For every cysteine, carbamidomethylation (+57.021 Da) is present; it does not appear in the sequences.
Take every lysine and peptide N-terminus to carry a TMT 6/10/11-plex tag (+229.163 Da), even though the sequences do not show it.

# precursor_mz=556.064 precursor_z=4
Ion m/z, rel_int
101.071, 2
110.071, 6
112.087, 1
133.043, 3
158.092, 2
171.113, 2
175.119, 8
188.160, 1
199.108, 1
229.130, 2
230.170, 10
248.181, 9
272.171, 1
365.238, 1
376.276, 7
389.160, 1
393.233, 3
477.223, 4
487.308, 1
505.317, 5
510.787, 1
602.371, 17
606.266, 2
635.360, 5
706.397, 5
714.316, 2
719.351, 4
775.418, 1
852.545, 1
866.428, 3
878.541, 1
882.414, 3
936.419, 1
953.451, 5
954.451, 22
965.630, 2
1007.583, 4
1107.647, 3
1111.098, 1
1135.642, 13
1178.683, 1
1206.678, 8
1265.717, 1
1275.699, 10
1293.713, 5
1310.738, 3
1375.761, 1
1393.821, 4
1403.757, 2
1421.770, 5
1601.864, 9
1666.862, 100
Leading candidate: LRLEHEQASQPTPEK (99%)
Elemental formula: C91[13C]8H163N25[15N]2O30 | Calculated mass: 2220.2268 Da | Matched intensity: 36% | Backbone bonds with an ion: 9 of 14 | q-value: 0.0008 | Neutral mass: 2220.227 Da | Order not shown by the fragments: L1-H5, P11-T12
Peak labels: y1 +K (376.28), y2 +E (505.32), y3 +P (602.37), b5 (878.54), b6 +E (1007.58), b7 +Q (1135.64), b8 +A (1206.68), b9 +S (1293.71), b10 +Q (1421.77), y2-H2O (487.31), b9-H2O (1275.70), b10-H2O (1403.76), b12-H2O (1601.86), a7 (1107.65), a8 (1178.68), a9 (1265.72), imm(Q) (101.07), imm(H) (110.07), imm(R-NH3) (112.09), cleaved tag (230.17)

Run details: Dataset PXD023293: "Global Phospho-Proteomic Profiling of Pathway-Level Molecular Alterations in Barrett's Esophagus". Taxonomy: Homo sapiens. Proteins were proteolysed with trypsin. Spectrometer: Q Exactive HF-X. Peaks come from MaxQuant's processed lists, in which most multiply charged fragments are given as 1+.